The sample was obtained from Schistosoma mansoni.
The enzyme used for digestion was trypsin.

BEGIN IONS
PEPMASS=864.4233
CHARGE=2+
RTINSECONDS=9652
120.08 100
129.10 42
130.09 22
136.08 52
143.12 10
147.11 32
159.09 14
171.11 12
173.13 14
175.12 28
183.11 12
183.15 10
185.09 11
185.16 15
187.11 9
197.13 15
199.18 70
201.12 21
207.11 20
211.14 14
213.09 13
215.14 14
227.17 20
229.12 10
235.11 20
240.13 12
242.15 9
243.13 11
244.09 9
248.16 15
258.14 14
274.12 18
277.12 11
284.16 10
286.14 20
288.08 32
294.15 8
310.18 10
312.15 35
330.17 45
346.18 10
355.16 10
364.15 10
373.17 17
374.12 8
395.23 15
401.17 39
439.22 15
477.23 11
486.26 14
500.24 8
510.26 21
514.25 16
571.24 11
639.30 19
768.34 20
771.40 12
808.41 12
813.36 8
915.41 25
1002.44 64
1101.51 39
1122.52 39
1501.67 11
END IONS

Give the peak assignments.
imm F 120.08, y1-H2O 129.10, y1-NH3 130.09, y1 147.11, a2 199.18, b2 227.17, y2 248.16, int DGL 286.14, int DDG 288.08, int SFE 364.15, int EED 374.12, y3 395.23, int IDDG 401.17, b4-H2O 439.22, a5 486.26, y4 510.26, b5 514.25, y5 639.30, y6 768.34, y7 915.41, y8 1002.44, y9 1101.51, y13 1501.67

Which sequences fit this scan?
1. IIDDGLVSFEEDFTK - very high, 99%

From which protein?
Prominin (Prom) protein, putative (A0A5K4EMM8), residues 221 to 235; it is shared, with other genes numbering 3.

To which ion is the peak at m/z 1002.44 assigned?
The peak at m/z 1002.44 is the ion y8, which here means the last 8 residues (SFEEDFTK), charge 1+.